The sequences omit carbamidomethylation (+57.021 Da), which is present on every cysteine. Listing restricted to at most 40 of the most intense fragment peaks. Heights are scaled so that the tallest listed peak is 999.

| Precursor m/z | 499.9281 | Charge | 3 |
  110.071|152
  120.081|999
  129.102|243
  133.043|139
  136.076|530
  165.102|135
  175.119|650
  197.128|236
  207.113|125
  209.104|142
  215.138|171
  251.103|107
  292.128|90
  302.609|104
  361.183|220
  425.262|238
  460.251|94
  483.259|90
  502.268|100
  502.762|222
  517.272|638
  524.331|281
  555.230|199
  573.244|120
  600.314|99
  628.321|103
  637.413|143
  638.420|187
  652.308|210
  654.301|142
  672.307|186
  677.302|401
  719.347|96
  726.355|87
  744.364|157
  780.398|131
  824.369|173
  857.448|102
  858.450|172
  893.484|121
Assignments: 175.119 = y1 +R, 652.308 = y5, 780.398 = y6 +K, 893.484 = y7 +I, 628.321 = y10^2+ +AYQ, 502.268 = y8-18^2+, 502.762 = y8-17^2+, 215.138 = a2, 136.076 = imm(Y)
Peptide matches:
1. ELAYQIKNEYAR | 90%
Mass error: +0.1 ppm
Bonds covered: 5 of 11
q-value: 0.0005
Protein: ATP-dependent RNA helicase SUB2 (ASPBRDRAFT_129965, A0A1L9UE91)
Protein's organism: Aspergillus brasiliensis
Neutral mass: 1496.762 Da
Order taken from the database: E1-L2, A3-Q5, N8-A11
Likely interfering peptide: TRQVDGSLLVHIR, 3+, precursor 498.62. Ions: 425.262 = y3, 524.331 = y4, 600.314 = b5, 637.413 = y5, 744.364 = b7, 857.448 = b8

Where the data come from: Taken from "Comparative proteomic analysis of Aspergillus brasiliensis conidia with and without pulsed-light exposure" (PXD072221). Species sampled: Aspergillus brasiliensis CBS 101740. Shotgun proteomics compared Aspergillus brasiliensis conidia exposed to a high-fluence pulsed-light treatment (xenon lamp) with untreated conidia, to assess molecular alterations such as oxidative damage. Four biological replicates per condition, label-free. Experimental condition: strain: CBS 101740; material: conidia; treatment: untreated control; dose: 0 J/cm2. Proteolytic enzyme: trypsin. The measurements were made on Q Exactive HF.